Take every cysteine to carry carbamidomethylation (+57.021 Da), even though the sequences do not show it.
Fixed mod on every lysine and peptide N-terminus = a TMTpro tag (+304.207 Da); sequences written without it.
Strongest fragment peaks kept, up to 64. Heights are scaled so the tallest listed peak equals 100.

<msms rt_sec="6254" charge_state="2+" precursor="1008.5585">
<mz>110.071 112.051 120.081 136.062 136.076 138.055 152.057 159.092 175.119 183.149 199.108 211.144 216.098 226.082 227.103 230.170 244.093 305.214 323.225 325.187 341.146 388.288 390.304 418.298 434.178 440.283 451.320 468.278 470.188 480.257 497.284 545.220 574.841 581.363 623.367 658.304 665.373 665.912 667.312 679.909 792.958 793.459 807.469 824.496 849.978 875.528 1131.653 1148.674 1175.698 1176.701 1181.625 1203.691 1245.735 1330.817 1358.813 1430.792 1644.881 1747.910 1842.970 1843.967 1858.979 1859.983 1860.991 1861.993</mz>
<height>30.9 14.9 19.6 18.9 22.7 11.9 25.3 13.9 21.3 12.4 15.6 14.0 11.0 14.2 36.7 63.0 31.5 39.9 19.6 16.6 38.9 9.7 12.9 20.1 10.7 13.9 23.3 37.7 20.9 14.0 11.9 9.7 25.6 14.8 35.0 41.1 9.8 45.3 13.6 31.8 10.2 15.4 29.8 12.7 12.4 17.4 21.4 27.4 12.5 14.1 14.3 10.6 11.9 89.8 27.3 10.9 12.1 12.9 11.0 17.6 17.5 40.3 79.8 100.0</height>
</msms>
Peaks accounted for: 658.304 is y6; 468.278 is b1; 581.363 is b2; 824.496 is b4; 1148.674 is b7; 574.841 is b7(2+); 1245.735 is b8; 623.367 is b8(2+); 1358.813 is b9; 679.909 is b9(2+); 792.958 is b11(2+); 849.978 is b12(2+); 807.469 is b4-NH3; 1131.653 is b7-NH3; 440.283 is a1; 1330.817 is a9; 325.187 is int. PLN; 341.146 is int. PEN; 470.188 is int. PENE; 136.076 is imm(Y); 305.214 is intact tag; 793.459 is b11(2+) isotope
Putative IDs:
  YLSRPLNPLPENEGI [99%]
Formula: C85[13C]7H147N21[15N]2O27
Monoisotopic mass: 2015.1012 Da
From protein: Isoform B of Nucleoporin SEH1 (SEH1L, Q96EE3-1)
Residues: 407-421
Precursor neutral mass: 2015.102 Da
Order taken from the database: S3-R4, P5-N7, P10-E11, E13-I15

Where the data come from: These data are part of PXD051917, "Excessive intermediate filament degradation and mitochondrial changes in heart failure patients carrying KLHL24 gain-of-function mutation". Derived from Homo sapiens. Digest: trypsin. Which instrument and fragmentation? Orbitrap Exploris 480 and HCD.